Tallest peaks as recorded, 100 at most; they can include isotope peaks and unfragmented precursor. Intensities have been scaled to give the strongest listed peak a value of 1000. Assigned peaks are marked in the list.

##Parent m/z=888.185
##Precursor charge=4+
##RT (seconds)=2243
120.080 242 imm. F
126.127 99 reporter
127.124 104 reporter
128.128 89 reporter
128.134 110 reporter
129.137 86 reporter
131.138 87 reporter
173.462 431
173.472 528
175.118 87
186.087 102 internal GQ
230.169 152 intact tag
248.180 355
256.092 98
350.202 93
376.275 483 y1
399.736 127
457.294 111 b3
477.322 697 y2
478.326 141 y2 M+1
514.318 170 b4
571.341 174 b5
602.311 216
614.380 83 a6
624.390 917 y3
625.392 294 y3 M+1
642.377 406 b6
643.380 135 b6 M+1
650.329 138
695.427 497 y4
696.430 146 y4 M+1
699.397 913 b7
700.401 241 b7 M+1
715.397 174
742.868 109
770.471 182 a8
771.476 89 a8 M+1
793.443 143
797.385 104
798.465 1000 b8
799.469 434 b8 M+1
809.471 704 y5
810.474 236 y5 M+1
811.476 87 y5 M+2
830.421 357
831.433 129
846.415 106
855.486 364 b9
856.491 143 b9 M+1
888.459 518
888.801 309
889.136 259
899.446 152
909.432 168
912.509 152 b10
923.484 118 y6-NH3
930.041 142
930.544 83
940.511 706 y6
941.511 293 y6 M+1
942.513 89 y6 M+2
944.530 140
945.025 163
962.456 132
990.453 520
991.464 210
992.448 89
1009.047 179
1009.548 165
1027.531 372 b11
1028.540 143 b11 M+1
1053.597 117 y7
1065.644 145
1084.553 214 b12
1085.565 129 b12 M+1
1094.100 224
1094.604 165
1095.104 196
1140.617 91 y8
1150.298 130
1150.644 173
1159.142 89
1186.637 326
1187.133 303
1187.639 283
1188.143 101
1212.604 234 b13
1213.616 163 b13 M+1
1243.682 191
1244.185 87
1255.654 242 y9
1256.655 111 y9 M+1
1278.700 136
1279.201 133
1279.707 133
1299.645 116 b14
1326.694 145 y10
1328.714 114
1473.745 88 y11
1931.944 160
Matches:
1. [TMT6plex]-GGLGGAGVGGDGQSQGGSVFDSFADSLMNAFTK[TMT6plex] | confident
PTMs: a TMT 6/10/11-plex tag on the N-terminus and a TMT 6/10/11-plex tag on K33
Molecular formula: C147[13C]8H239N39[15N]2O52S
Share of listed intensity explained: 58%
Backbone bonds with an ion: 23 of 32
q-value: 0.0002
Taxon: Chaetomium thermophilum

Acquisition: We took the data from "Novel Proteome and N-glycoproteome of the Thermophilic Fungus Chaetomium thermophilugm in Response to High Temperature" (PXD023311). The specimen is from Thermochaetoides thermophila. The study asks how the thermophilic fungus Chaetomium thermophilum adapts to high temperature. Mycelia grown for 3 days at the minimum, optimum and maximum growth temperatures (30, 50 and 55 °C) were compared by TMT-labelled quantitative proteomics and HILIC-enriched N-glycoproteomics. The sample: strain: CGMCC 3.17990; material: mycelium; medium: CCM medium; time: 3 days growth; temperature: 30, 50 and 55 °C mixed in one TMT set; fraction: 15. Proteolytic enzyme: trypsin. Instrument used: Q Exactive Plus. Fragmentation used: HCD.